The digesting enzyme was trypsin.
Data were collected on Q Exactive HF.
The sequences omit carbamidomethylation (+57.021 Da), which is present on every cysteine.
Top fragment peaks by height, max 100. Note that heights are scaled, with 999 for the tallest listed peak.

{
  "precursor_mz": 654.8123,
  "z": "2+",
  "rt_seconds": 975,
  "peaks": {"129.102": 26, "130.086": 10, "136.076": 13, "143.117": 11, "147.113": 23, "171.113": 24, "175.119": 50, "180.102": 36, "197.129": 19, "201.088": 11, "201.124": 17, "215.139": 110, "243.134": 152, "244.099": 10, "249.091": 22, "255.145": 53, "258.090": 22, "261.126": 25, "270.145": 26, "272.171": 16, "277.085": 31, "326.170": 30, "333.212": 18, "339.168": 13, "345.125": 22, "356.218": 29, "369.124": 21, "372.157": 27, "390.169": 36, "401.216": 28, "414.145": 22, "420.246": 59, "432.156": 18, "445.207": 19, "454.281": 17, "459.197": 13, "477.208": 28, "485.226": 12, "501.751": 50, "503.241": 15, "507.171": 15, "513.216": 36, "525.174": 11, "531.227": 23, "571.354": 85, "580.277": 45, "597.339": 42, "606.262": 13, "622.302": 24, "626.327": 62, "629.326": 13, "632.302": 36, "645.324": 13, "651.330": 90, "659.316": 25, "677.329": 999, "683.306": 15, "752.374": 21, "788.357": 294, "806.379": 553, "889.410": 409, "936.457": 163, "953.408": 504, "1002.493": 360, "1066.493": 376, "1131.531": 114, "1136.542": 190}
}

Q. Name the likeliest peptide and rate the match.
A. LEIM[Oxidation]EPCSSVK 99%

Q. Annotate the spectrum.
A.
| m/z | ion |
|---|---|
| 147.113 | y_1 |
| 333.212 | y_3 |
| 420.246 | y_4 |
| 580.277 | y_5 |
| 677.329 | y_6 |
| 339.168 | y_6++ |
| 806.379 | y_7 |
| 953.408 | y_8 |
| 477.208 | y_8++ |
| 1066.493 | y_9 |
| 243.134 | b_2 |
| 356.218 | b_3 |
| 632.302 | b_5 |
| 129.102 | y_1-H2O |
| 130.086 | y_1-NH3 |
| 659.316 | y_6-H2O |
| 788.357 | y_7-H2O |
| 889.410 | y_8-CH4SO |
| 445.207 | y_8-CH4SO++ |
| 1002.493 | y_9-CH4SO |
| 1131.531 | y_10-CH4SO |
| 215.139 | a_2 |
| 249.091 | int. M[Oxidation]E-CO |
| 258.090 | int. PC |
| 261.126 | int. IM[Oxidation] |
| 277.085 | int. M[Oxidation]E |
| 345.125 | int. PCS |
| 372.157 | int. EIM[Oxidation]-H2O |
| 390.169 | int. EIM[Oxidation] |
| 432.156 | int. PCSS |
| 531.227 | int. PCSSV |